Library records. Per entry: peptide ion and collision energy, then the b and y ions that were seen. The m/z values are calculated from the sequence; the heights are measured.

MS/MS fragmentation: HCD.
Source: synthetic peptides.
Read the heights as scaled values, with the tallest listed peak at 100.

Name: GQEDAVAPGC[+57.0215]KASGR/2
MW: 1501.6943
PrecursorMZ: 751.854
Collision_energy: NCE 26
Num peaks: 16
186.09 5 b2
315.13 4 b3
430.16 2 b4
452.23 5 y9 2+
501.19 12 b5
537.28 19 y11 2+
594.79 9 y12 2+
600.26 16 b6
659.31 14 y13 2+
671.30 21 b7
832.41 100 y8
903.45 65 y9
1002.51 16 y10
1073.55 3 y11
1188.58 4 y12
1317.62 3 y13

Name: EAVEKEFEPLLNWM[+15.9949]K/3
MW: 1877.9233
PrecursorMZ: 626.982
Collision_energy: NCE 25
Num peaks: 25
147.11 2 y1
201.09 7 b2
294.15 3 y2
297.64 1 y4 2+
300.16 1 b3
354.18 6 y5 2+
459.25 100 y7 2+
480.23 6 y3
481.73 4 b8 2+
523.77 1 y8 2+
530.25 8 b9 2+
586.80 2 b10 2+
594.27 27 y4
686.34 2 b6
707.35 41 y5
725.87 4 y11 2+
790.39 9 y12 2+
820.44 11 y6
833.40 3 b7
839.93 16 y13 2+
875.45 5 y14 2+
917.49 46 y7
962.45 17 b8
1046.53 2 y8
1172.58 3 b10

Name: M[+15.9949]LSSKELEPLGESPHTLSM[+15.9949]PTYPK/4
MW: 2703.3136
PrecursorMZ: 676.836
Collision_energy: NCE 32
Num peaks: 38
147.11 11 y1
244.17 100 y2
261.13 37 b2
282.15 2 b5 2+
303.17 7 y5 2+
346.67 4 b6 2+
348.16 9 b3
403.21 7 b7 2+
407.23 15 y3
467.73 9 b8 2+
516.26 10 b9 2+
527.27 3 y9 2+
563.29 6 b5
584.95 11 b16 3+
590.96 28 y16 3+
595.80 12 y10 2+
601.31 6 b11 2+
605.33 22 y5
644.32 20 y11 2+
687.84 10 y12 2+
692.33 21 b6
752.36 8 y13 2+
752.36 8 y6
780.87 55 y14 2+
805.41 31 b7
815.41 7 y22 3+
837.41 25 y15 2+
839.40 15 y7
876.93 9 b16 2+
885.94 51 y16 2+
933.47 4 b17 2+
934.46 28 b8
950.46 3 y17 2+
952.48 11 y8
1007.00 3 y18 2+
1053.53 10 y9
1190.59 3 y10
1287.64 6 y11

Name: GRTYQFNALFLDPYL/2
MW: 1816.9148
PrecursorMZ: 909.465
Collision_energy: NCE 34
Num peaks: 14
132.10 2 y1
214.13 3 b2
295.17 36 y2
392.22 58 y3
469.73 10 b8 2+
507.24 16 y4
606.30 6 b5
753.37 6 b6
867.41 7 b7
938.45 18 b8
1051.53 26 b9
1198.60 18 b10
1311.68 15 b11
1426.71 100 b12

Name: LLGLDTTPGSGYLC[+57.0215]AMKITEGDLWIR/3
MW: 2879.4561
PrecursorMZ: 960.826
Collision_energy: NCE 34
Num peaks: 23
175.12 18 y1
227.18 35 b2
284.20 40 b3
288.20 7 y2
294.19 4 y4 2+
512.31 5 b5
587.37 23 y4
759.41 12 y6
853.44 8 y14 2+
888.46 8 y7
963.48 7 y16 2+
989.51 29 y8
1035.51 10 y18 2+
1084.04 100 y19 2+
1102.59 21 y9
1134.56 12 y20 2+
1230.68 16 y10
1242.60 10 y22 2+
1327.65 9 y24 2+
1361.72 12 y11
1432.76 8 y12
1592.79 10 y13
1705.88 5 y14

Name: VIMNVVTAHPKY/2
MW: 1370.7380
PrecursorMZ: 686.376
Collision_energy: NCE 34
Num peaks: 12
182.08 74 y1
213.16 100 b2
407.23 83 y3
458.24 16 b4
544.29 16 y4
557.31 10 b5
615.32 16 y5
716.37 56 y6
815.44 80 y7
914.51 31 y8
1028.55 43 y9
1159.59 45 y10

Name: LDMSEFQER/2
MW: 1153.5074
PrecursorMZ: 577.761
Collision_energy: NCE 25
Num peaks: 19
175.12 7 y1
229.12 65 b2
304.16 9 y2
354.67 1 y5 2+
360.16 9 b3
398.19 2 y6 2+
432.22 17 y3
447.19 7 b4
463.71 40 y7 2+
521.22 2 y8 2+
576.23 5 b5
579.29 49 y4
708.33 45 y5
723.30 2 b6
795.36 100 y6
851.36 1 b7
926.40 83 y7
980.40 1 b8
1041.43 43 y8

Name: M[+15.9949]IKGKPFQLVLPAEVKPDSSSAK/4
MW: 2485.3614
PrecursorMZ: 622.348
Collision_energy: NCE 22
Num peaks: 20
147.11 14 y1
261.13 7 b2
409.73 11 b7 2+
410.21 25 y8 2+
459.75 69 y9 2+
479.25 11 y5
530.30 27 b9 2+
608.31 100 y12 2+
636.38 32 b11 2+
638.35 19 y18 3+
664.86 13 y13 2+
670.05 19 b18 3+
691.33 82 y7
714.39 25 y14 2+
742.75 13 y21 3+
770.93 16 y15 2+
784.95 69 b14 2+
819.42 14 y8
834.48 47 b15 2+
834.96 40 y16 2+

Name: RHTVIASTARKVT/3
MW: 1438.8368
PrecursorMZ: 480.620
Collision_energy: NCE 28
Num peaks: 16
120.07 34 y1
247.65 31 b4 2+
304.19 37 b5 2+
339.71 48 b6 2+
381.73 18 y7 2+
383.22 28 b7 2+
417.25 20 y8 2+
494.28 100 b4
574.37 22 y5
607.37 59 b5
611.36 50 b11 2+
660.90 39 b12 2+
675.41 52 y6
678.40 25 b6
762.45 88 y7
833.48 49 y8

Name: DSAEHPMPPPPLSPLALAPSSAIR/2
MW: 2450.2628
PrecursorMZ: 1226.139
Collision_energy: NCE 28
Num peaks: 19
175.12 7 y1
540.20 68 b5
630.36 11 y6
637.26 13 b6
701.39 8 y7
745.44 11 y15 2+
768.30 100 b7
793.97 7 y16 2+
842.49 87 y17 2+
865.35 10 b8
956.54 9 y19 2+
1025.07 11 y20 2+
1095.65 7 y11
1125.11 4 y22 2+
1168.63 17 y23 2+
1182.68 4 y12
1489.87 4 y15
1586.93 2 y16
1683.98 11 y17